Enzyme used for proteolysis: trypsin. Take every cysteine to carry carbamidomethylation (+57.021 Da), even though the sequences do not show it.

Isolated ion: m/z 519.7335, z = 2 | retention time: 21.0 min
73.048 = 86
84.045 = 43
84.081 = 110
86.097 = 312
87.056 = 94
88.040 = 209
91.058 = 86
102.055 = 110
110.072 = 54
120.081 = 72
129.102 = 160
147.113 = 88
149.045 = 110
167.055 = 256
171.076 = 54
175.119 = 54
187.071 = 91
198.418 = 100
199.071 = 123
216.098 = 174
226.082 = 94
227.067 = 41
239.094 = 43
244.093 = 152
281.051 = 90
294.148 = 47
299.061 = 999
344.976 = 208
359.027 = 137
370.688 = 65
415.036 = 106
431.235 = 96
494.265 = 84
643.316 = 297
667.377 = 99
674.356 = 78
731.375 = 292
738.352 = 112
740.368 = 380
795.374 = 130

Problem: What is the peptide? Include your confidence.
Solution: NEGPM[Oxidation]SLM[Oxidation]K
Estimated confidence: confident, 99%

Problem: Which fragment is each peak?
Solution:
147.113: y1
294.148: y2
494.265: y4
738.352: y6
795.374: y7
244.093: b2
129.102: y1-H2O
674.356: y6-CH4SO
731.375: y7-CH4SO
226.082: b2-H2O
227.067: b2-NH3
87.056: a1
216.098: a2
84.045: imm E-H2O
84.081: imm K-NH3
86.097: imm L/I
102.055: imm E